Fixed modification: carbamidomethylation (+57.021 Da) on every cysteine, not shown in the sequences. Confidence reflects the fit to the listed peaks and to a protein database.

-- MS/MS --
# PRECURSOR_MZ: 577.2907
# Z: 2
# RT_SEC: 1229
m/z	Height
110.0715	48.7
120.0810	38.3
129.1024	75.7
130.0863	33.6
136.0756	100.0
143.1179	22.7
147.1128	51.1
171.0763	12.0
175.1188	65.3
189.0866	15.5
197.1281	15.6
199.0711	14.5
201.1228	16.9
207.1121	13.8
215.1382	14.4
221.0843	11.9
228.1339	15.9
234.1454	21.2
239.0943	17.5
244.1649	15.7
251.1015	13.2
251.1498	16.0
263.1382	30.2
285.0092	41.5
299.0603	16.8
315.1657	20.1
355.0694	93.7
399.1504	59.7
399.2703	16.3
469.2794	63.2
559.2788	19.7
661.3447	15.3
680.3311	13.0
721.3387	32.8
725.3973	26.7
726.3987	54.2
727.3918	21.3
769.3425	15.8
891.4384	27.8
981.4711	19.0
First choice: YVAVGLSDDSK (good)
Modified residues: none; Elemental formula: C50H80N12O19; Calculated mass: 1152.5663 Da; Precursor error: +0.5 ppm; Bond coverage: 4 of 10; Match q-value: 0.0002
Fragment annotation:
y1-H2O+ 129.1024
y1-NH3+ 130.0863
imm Y 136.0756
y1+ 147.1128
internal AVG 228.1339
y2+ 234.1454
b2+ 263.1382
y7+ 721.3387
y9+ 891.4384

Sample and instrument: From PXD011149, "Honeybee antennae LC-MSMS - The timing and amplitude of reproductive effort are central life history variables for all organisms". Derived from Apis mellifera. Enzyme: trypsin. MS instrument: Q Exactive.